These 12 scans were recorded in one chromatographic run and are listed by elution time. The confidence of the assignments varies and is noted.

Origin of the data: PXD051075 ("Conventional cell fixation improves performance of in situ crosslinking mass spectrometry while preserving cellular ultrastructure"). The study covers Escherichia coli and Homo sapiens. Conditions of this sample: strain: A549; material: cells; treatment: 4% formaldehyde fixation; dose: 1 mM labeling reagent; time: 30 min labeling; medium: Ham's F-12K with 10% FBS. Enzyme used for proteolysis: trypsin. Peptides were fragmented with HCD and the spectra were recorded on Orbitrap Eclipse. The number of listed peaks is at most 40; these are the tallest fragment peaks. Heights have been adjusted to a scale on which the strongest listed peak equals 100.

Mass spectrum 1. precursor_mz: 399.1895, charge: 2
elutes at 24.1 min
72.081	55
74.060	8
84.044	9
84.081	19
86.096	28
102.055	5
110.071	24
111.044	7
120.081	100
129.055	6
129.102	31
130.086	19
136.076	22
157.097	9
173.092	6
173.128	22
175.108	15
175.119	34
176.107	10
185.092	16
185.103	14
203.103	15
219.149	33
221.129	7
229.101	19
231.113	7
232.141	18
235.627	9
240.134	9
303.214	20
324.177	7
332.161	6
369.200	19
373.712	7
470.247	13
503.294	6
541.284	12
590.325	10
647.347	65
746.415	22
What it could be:
1. C(+39.99)LATHGR [75%]
Annotated peaks: 175.119: y1, 232.141: y2, 369.200: y3, 470.247: y4, 235.627: y4^2, 541.284: y5, 229.101: a2, 74.060: imm. T, 86.096: imm. L/I, 110.071: imm. H

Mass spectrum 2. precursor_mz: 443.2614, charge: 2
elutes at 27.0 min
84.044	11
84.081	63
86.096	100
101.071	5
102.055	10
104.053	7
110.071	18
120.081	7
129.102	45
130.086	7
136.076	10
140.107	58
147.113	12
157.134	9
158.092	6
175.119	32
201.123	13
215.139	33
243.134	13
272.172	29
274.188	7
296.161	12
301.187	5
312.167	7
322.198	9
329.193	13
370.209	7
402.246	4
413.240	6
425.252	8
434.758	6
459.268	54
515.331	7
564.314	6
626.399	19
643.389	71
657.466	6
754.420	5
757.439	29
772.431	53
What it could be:
1. IEK(+56.03)GQVR [90%]
Annotated peaks: 175.119: y1, 274.188: y2, 402.246: y3, 459.268: y4, 643.389: y5, 322.198: y5^2, 772.431: y6, 243.134: b2, 158.092: y1-17, 754.420: y6-18, 215.139: a2, 370.209: int. K(+56.03)GQ, 84.044: imm. E-18, 86.096: imm. L/I, 101.071: imm. Q, 102.055: imm. E

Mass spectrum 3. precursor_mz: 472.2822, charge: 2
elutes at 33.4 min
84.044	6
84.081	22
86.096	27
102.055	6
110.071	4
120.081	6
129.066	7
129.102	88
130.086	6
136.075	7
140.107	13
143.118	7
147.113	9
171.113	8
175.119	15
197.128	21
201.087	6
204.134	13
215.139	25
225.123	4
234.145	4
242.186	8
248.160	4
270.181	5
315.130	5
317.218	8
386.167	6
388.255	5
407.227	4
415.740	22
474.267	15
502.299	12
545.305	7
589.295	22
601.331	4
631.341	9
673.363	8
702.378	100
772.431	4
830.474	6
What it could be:
1. LKLDK(+56.03)DR [90%]
Annotated peaks: 175.119: y1, 474.267: y3, 589.295: y4, 702.378: y5, 830.474: y6, 415.740: y6^2, 242.186: b2, 407.227: y6-17^2, 84.081: imm. K-17, 86.096: imm. L/I

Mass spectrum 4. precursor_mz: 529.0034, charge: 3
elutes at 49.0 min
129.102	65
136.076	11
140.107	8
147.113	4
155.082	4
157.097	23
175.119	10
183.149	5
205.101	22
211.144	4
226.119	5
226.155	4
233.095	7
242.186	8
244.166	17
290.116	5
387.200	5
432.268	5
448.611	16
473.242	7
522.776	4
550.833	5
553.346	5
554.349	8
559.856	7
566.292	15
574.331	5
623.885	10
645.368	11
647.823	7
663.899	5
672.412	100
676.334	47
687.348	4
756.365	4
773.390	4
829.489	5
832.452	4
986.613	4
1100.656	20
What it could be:
1. LKPGAPLRPK(+56.03)LNPK [35%]
Annotated peaks: 147.113: y1, 244.166: y2, 559.856: y9^2, 623.885: y11^2, 672.412: y12^2, 448.611: y12^3, 242.186: b2, 129.102: y1-18, 226.155: y2-18, 663.899: y12-17^2, 226.119: int. PGA

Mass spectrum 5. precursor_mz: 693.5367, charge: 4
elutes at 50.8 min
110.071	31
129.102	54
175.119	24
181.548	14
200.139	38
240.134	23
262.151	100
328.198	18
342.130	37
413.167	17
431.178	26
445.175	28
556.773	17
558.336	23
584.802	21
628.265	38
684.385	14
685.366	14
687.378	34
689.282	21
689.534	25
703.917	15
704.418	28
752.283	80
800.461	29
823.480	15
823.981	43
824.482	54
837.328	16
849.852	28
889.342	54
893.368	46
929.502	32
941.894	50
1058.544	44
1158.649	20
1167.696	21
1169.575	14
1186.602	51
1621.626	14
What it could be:
1. DRDYSDHPSGGSYRDSYESYGN(+0.98)SR [90%]
Annotated peaks: 175.119: y1, 262.151: y2, 849.852: y15^2, 893.368: y16^2, 941.894: y17^2, 628.265: y17^3, 752.283: b6, 889.342: b7, 445.175: b7^2, 837.328: b22^3, 689.282: prec-17^4, 110.071: imm. H, 689.534: prec-17^4 13C

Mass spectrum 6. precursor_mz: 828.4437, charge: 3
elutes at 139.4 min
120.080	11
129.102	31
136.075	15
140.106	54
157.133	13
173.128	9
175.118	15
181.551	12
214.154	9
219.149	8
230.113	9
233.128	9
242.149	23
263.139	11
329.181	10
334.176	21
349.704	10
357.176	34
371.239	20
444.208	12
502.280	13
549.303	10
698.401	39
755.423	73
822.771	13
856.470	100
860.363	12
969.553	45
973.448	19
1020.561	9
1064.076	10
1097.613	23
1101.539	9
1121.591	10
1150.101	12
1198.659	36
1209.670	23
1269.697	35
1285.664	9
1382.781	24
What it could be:
1. (+56.03)-KGDSSAEELKLATQLTGPVMPVR [55%]
2. K(+56.03)GDSSAEELKLATQLTGPVMPVR [30%]
Annotated peaks (top candidate): 175.118: y1, 371.239: y3, 502.280: y4, 698.401: y6, 349.704: y6^2, 755.423: y7, 856.470: y8, 969.553: y9, 1097.613: y10, 1198.659: y11, 1269.697: y12, 1382.781: y13, 1020.561: y19^2, 1064.076: y20^2, 1121.591: y21^2, 1150.101: y22^2, 242.149: b2, 357.176: b3, 444.208: b4, 860.363: b8, 973.448: b9, 1101.539: b10, 1285.664: b12, 157.133: a1, 214.154: a2, 329.181: a3, 822.771: prec-17^3, 230.113: int. TQ

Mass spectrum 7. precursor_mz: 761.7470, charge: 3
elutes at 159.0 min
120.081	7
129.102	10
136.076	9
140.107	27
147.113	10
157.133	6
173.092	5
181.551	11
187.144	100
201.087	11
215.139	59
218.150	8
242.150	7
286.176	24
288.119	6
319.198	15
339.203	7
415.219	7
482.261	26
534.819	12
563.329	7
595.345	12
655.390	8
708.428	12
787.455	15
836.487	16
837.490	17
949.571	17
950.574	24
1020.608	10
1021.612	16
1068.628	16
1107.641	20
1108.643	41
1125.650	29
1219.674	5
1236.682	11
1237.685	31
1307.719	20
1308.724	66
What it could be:
1. AAGSGELGVTMK(+56.03)GPK(+56.03)GLEELVK [40%]
Annotated peaks: 147.113: y1, 787.455: y7, 1068.628: y9, 534.819: y9^2, 1125.650: y10, 563.329: y10^2, 655.390: y11^2, 129.102: y1-18, 1107.641: y10-18, 339.203: int. K(+56.03)GP

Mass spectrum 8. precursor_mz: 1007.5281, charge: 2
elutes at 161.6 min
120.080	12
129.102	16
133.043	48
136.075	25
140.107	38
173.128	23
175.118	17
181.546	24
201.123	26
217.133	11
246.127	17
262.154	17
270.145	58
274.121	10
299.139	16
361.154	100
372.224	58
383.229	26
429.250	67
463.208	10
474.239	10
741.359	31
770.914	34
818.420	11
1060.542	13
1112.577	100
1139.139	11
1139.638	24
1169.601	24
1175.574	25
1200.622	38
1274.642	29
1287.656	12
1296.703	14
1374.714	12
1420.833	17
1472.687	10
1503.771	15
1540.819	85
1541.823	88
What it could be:
1. SLC(+57.02)IPFK(+56.03)PLC(+57.02)ELQPGAK [40%]
Annotated peaks: 372.224: y4, 1112.577: y10, 1296.703: y11, 1540.819: y13, 770.914: y13^2, 201.123: b2, 361.154: b3, 474.239: b4, 129.102: y1-18, 173.128: a2, 429.250: int. PFK(+56.03), 741.359: int. PLC(+57.02)ELQ, 120.080: imm. F, 133.043: imm. C(cam), 1541.823: y13 13C

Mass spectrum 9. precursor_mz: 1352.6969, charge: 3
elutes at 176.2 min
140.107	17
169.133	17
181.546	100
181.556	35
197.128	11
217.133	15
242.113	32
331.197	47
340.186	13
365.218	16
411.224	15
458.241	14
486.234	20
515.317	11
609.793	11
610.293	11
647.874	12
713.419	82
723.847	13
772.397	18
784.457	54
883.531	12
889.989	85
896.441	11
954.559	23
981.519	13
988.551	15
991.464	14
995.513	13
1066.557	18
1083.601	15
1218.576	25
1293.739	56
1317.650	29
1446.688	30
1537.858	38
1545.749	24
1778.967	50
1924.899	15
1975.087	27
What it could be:
1. FLPREEGPYEVEVTYDGVPVPGSPFPLEAVAPTK(+56.03)PSK selected as M+1 [90%]
Annotated peaks: 331.197: y3, 515.317: y4, 713.419: y6, 784.457: y7, 883.531: y8, 954.559: y9, 1083.601: y10, 1293.739: y12, 1537.858: y14, 1778.967: y17, 889.989: y17^2, 1975.087: y19, 772.397: b6, 1218.576: b10, 609.793: b10^2, 1317.650: b11, 1446.688: b12, 723.847: b12^2, 1545.749: b13, 1924.899: b16, 991.464: b17^2, 169.133: int. VP-28, 197.128: int. VP, 242.113: int. PGS, 340.186: int. PLE, 411.224: int. PLEA, 486.234: int. PGSPF, 610.293: b10^2 13C

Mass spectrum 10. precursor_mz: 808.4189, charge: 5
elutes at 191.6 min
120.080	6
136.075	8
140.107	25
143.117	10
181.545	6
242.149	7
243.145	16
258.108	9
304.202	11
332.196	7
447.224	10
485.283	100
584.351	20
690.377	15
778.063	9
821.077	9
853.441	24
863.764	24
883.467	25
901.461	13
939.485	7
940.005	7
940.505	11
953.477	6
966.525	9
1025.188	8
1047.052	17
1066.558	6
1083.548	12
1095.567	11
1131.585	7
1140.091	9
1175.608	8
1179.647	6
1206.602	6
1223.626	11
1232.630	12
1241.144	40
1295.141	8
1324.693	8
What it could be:
1. GITGVEDKESWHGKPLPK(+56.03)NMAEQIIQEIYSQIQSK [15%]
2. GITGVEDK(+56.03)ESWHGKPLPKNMAEQIIQEIYSQIQSK [10%]
3. GITGVEDKESWHGK(+56.03)PLPKNMAEQIIQEIYSQIQSK [10%]
Annotated peaks (top candidate): 690.377: y6, 853.441: y7, 966.525: y8, 1095.567: y9, 1223.626: y10, 778.063: b21^3, 821.077: b22^3, 1295.141: b23^2, 863.764: b23^3, 901.461: b24^3, 1206.602: y10-17, 143.117: a2, 136.075: imm. Y

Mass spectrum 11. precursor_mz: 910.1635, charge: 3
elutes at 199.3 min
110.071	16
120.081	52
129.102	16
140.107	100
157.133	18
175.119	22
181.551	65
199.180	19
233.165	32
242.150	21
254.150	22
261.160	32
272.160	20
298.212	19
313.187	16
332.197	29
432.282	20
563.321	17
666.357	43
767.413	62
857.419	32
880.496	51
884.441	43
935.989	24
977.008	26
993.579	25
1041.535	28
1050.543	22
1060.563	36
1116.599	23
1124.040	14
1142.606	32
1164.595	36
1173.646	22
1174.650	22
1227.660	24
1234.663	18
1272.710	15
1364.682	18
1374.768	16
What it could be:
1. FLALK(+56.03)QTPDFHTVIGDTVTGLLER selected as M+1 [40%]
Annotated peaks: 175.119: y1, 1060.563: y10, 1173.646: y11, 1272.710: y12, 261.160: b2, 332.197: b3, 977.008: y18-18^2, 1041.535: y19-17^2, 233.165: a2, 254.150: int. TGL-18, 272.160: int. TGL, 298.212: int. LAL, 110.071: imm. H, 120.081: imm. F, 1174.650: y11 13C

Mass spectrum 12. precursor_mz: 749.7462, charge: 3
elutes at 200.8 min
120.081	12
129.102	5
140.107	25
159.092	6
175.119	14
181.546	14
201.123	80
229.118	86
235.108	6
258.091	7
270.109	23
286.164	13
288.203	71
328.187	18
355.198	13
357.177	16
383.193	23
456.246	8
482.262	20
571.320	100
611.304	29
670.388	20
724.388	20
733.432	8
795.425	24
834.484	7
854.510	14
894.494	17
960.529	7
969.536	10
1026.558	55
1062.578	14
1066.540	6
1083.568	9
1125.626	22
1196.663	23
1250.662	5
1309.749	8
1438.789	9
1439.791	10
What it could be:
1. DIVPGDIVEIAVGDK(+56.03)VPADIR [90%]
Annotated peaks: 175.119: y1, 288.203: y2, 571.320: y5, 286.164: y5^2, 670.388: y6, 854.510: y7, 969.536: y8, 1026.558: y9, 1125.626: y10, 1196.663: y11, 1309.749: y12, 1438.789: y13, 960.529: y18^2, 229.118: b2, 328.187: b3, 482.262: b5, 201.123: a2, 270.109: int. PGD, 357.177: int. GDK(+56.03), 383.193: int. PGDI, 456.246: int. VGDK(+56.03), 611.304: int. PGDIVE, 1439.791: y13 13C